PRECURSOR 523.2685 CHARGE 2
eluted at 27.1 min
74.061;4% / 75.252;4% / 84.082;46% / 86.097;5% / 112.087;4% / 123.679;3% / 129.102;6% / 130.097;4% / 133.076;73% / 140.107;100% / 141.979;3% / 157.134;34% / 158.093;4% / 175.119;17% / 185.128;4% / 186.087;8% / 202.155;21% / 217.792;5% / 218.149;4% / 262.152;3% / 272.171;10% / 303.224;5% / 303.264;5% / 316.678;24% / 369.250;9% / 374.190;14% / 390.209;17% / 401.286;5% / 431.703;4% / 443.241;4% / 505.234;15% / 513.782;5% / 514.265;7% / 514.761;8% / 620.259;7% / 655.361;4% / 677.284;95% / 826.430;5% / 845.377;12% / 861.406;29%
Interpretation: K(+56.03)K(+56.03)GDDQSR [likely, 70%]; alternatively (+56.03)-KK(+56.03)GDDQSR [long shot, 20%]
The fragments leave the site open.
Protein: T-complex protein 1 subunit gamma (CCT3, P49368); Protein positions: 528-535; Species: Homo sapiens; Measured neutral mass: 1044.522 Da
Assigned peaks (best match):
74.061;4% [n/a] / 75.252;4% [n/a] / 84.082;46% [n/a] / 86.097;5% [n/a] / 112.087;4% [imm R-NH3] / 123.679;3% [n/a] / 129.102;6% [n/a] / 130.097;4% [n/a] / 133.076;73% [n/a] / 140.107;100% [n/a] / 141.979;3% [n/a] / 157.134;34% [a1] / 158.093;4% [y1-NH3] / 175.119;17% [y1] / 185.128;4% [n/a] / 186.087;8% [n/a] / 202.155;21% [n/a] / 217.792;5% [n/a] / 218.149;4% [n/a] / 262.152;3% [y2] / 272.171;10% [n/a] / 303.224;5% [n/a] / 303.264;5% [n/a] / 316.678;24% [n/a] / 369.250;9% [b2] / 374.190;14% [n/a] / 390.209;17% [y3] / 401.286;5% [n/a] / 431.703;4% [n/a] / 443.241;4% [n/a] / 505.234;15% [y4] / 513.782;5% [n/a] / 514.265;7% [precursor-H2O++] / 514.761;8% [precursor-NH3++] / 620.259;7% [y5] / 655.361;4% [n/a] / 677.284;95% [y6] / 826.430;5% [n/a] / 845.377;12% [n/a] / 861.406;29% [y7]

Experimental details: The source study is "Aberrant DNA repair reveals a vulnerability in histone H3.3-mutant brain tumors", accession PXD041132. The biological material was derived from Homo sapiens. Conditions of this sample: strain: U2OS; material: cells (histone gel bands from total extract). Digestion enzyme: trypsin. Peptides were fragmented with HCD and the spectra were recorded on Q Exactive HF.